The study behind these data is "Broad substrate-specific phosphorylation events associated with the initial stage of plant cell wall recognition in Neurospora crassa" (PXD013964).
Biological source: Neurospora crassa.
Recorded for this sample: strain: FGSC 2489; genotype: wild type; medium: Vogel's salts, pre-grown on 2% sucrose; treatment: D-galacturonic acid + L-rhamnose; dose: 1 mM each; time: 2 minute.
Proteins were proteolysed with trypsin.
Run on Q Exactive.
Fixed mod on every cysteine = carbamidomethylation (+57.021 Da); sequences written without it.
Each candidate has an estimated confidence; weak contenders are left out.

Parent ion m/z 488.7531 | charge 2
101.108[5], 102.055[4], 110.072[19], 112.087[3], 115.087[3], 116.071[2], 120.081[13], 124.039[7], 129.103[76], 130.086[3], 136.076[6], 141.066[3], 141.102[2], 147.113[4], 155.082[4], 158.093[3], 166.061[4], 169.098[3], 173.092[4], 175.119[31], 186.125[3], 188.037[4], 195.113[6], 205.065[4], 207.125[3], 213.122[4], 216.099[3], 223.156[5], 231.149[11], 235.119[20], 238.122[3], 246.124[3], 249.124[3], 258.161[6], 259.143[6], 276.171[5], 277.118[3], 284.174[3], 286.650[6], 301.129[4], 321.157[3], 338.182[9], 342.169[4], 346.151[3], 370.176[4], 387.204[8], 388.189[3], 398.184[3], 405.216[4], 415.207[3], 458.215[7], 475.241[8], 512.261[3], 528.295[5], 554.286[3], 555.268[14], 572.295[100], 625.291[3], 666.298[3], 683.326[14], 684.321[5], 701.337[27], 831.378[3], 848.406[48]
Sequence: KFEPHYR (very high)
Modifications: none; Formula: C46H65N13O11; Calculated mass: 975.4926 Da; Precursor error: -1.0 ppm; Share of listed intensity explained: 68%; Protein: 40S ribosomal protein S24 (NCU07182, Q1K5V9); Organism: Neurospora crassa
Peak labels:
y1 +R: 175.119
y2 +Y: 338.182
y3 +H: 475.241
y4 +P: 572.295
y4++: 286.650
y5 +E: 701.337
y6 +F: 848.406
b2 +KF: 276.171
b3 +E: 405.216
y1-NH3: 158.093
y2-NH3: 321.157
y3-NH3: 458.215
y4-H2O: 554.286
y4-NH3: 555.268
y5-H2O: 683.326
y5-H2O++: 342.169
y6-NH3: 831.378
b2-H2O: 258.161
b2-NH3: 259.143
b3-H2O: 387.204
b3-NH3: 388.189
a1: 101.108
int PH-CO: 207.125
int PH: 235.119
int FE-CO: 249.124
int FE: 277.118
int HY: 301.129
int PHY: 398.184
imm(E): 102.055
imm(H): 110.072
imm(R-NH3): 112.087
imm(F): 120.081
imm(Y): 136.076